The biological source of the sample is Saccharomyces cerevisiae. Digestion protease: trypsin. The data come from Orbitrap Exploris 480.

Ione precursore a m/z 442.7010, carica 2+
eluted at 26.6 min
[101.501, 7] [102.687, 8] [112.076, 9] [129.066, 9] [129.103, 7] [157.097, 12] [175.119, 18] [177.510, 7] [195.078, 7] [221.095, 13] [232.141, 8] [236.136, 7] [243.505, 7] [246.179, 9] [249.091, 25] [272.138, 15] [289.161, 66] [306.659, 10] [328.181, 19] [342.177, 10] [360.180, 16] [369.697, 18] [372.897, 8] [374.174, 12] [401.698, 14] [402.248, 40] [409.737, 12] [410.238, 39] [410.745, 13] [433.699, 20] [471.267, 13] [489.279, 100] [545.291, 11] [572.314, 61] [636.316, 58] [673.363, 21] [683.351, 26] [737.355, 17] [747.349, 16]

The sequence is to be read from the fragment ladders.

Precursor (2+) at m/z 442.7010: neutral mass 883.387 Da.

From the C-terminus, the y series, with water plus one proton (19.018) as its origin:
y1 175.119: +156.101 = R
y2 232.141: +57.022 = G
y3 289.161: +57.020 = G
y4 402.248: +113.087 = L/I
y5 489.279: +87.031 = S
y6 636.316: +147.037 = M(+15.99)
y7 737.355: +101.039 = T
From the last y ion to the intact peptide (MH+): 147.04 = M(+15.99)

Answer: the peptide is M[Oxidation]TM[Oxidation]SLGGR, with calculated mass 883.389 Da. Caveat: nothing in these steps tells L from I.

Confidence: near certain, 99%
Peak labels: 489.28 is y5 | 289.16 is y3 | 572.31 is y6-CH4SO | 636.32 is y6 | 402.25 is y4 | 249.09 is b2 | 673.36 is y7-CH4SO | 433.70 is prec-H2O 2+ | 175.12 is y1 | 737.36 is y7 | 360.18 is y7-H2O 2+ | 272.14 is y3-NH3 | 221.10 is a2 | 471.27 is y5-H2O | 232.14 is y2 | 236.14 is y5-H2O 2+